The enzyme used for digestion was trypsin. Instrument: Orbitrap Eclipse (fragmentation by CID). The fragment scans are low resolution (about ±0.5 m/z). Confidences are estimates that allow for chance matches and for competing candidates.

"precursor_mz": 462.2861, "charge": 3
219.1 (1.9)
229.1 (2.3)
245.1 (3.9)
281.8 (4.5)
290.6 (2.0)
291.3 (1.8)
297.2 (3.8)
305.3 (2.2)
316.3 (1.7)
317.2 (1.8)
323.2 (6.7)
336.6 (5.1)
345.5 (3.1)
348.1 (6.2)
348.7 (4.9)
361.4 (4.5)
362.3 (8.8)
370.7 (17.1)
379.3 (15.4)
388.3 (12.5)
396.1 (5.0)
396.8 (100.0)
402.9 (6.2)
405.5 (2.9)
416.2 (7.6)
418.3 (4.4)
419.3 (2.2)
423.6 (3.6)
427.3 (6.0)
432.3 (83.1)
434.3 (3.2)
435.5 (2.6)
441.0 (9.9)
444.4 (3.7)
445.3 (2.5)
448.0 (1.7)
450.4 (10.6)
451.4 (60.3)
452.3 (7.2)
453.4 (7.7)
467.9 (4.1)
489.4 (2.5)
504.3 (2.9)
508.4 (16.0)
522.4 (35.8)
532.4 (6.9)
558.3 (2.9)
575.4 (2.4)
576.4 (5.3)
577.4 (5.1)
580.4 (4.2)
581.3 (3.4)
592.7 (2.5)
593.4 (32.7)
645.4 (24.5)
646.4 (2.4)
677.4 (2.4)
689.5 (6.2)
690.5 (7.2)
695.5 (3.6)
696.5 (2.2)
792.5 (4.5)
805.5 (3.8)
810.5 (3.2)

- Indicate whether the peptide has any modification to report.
  Yes, the peptide bears a TMTpro tag on the N-terminus, oxidation on M4 and a TMTpro tag on K7.

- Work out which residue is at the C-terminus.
  It is lysine (K).

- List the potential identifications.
  (tmtpro)-LNIM(ox)AAK(tmtpro)
Posterior probability: 0.99

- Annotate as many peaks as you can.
  - 370.7: y4 2+
- 396.8: b4 2+
- 427.3: y5 2+
- 432.3: b5 2+
- 451.4: y1
- 452.3: y1 M+1
- 522.4: y2
- 532.4: b2
- 575.4: y3-H2O
- 576.4: y3-NH3
- 593.4: y3
- 645.4: b3
- 646.4: b3 M+1
- 792.5: b4

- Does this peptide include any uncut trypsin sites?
  No missed cleavages.

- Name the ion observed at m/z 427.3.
  m/z: 427.3 | Ion: y5 2+ | Description: the last 5 residues (IMAAK), charge 2+